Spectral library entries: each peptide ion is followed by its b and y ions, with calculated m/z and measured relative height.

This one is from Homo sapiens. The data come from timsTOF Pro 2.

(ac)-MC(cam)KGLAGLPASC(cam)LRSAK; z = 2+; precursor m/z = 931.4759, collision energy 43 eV
305.182[42] y3
632.289[56] b5
760.348[39] b7
821.430[58] y7
873.432[42] b8
989.520[61] y9
1102.604[78] y10
1128.554[100] b11

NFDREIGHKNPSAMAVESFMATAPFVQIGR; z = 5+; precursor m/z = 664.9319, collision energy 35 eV
232.140[11] y2
408.740[43] y7 2+
444.259[10] y8 2+
473.283[64] y4
485.230[100] b8 2+
549.278[58] b9 2+
572.352[13] y5
606.299[24] b10 2+
698.342[47] b12 2+
719.420[61] y6
733.860[37] b13 2+
775.373[45] b6
816.473[63] y7
832.395[23] b7
834.899[55] b15 2+
884.433[28] b16 2+
887.510[24] y8
969.454[60] b8
992.471[30] b18 2+
1066.005[27] b19 2+
1190.635[50] y11
1211.592[10] b10
1253.086[79] b23 2+

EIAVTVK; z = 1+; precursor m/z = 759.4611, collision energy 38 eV
314.171[14] b3
347.229[65] y3
413.239[14] b4
446.297[100] y4
514.287[48] b5
517.334[61] y5
613.356[33] b6
630.419[58] y6

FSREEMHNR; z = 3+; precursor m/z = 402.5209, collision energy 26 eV
279.134[51] y4 2+
289.162[54] y2
390.671[20] b6 2+
391.209[16] b3
408.177[29] y6 2+
426.221[33] y3
486.227[7] y7 2+
516.222[25] b8 2+
520.251[44] b4
529.743[74] y8 2+
557.261[43] y4
649.294[100] b5
686.304[29] y5
780.334[8] b6
815.346[46] y6

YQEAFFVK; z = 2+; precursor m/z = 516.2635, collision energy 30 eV
246.181[92] y2
292.129[33] b2
393.250[100] y3
421.172[40] b3
540.318[31] y4
611.355[32] y5
740.398[87] y6
786.346[52] b6
868.456[12] y7

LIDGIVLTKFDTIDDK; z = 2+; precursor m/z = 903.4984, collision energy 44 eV
262.140[62] y2
342.202[39] b3
377.167[69] y3
399.224[74] b4
512.308[100] b5
591.298[46] y5
611.376[49] b6
706.325[32] y6
853.394[17] y7
953.603[71] b9
981.489[49] y8
1082.536[75] y9
1195.620[12] y10
1215.698[13] b11
1294.689[13] y11
1316.746[56] b12
1407.773[32] y12
1464.794[29] y13
1544.857[29] b14
1579.821[42] y14

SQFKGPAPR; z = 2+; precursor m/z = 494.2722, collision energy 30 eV
216.098[30] b2
272.172[24] y2
343.209[15] y3
363.166[16] b3
440.262[43] y4
497.283[100] y5
548.283[37] b5
625.378[35] y6
772.446[75] y7

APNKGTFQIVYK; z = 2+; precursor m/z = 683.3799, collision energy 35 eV
310.176[57] y2
409.245[43] y3
411.235[34] b4
468.257[49] b5
522.329[100] y4
569.304[31] b6
650.387[8] y5
797.456[31] y6
844.431[9] b8
955.525[35] y8
957.515[41] b9
1056.584[45] b10
1083.620[8] y9
1197.663[9] y10
1219.647[24] b11

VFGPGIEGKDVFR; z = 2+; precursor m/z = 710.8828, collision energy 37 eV
421.256[100] y3
721.399[29] y6
850.442[45] y7
1020.547[69] y9
1117.600[33] y10
1174.621[32] y11

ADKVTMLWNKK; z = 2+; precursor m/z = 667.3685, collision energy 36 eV
275.208[81] y2
315.166[55] b3
389.251[36] y3
414.235[32] b4
515.282[43] b5
575.330[33] y4
646.323[67] b6
688.414[24] y5
759.407[29] b7
819.455[68] y6
920.502[100] y7
945.486[32] b8
1019.571[35] y8
1147.666[27] y9

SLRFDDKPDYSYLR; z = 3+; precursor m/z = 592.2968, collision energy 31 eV
431.725[16] b7 2+
451.266[100] y3
521.272[99] y8 2+
537.764[30] b9 2+
538.298[58] y4
619.320[77] b5
701.362[14] y5
734.347[93] b6
787.884[47] y12 2+
816.389[59] y6
862.442[60] b7
913.441[77] y7
1041.536[92] y8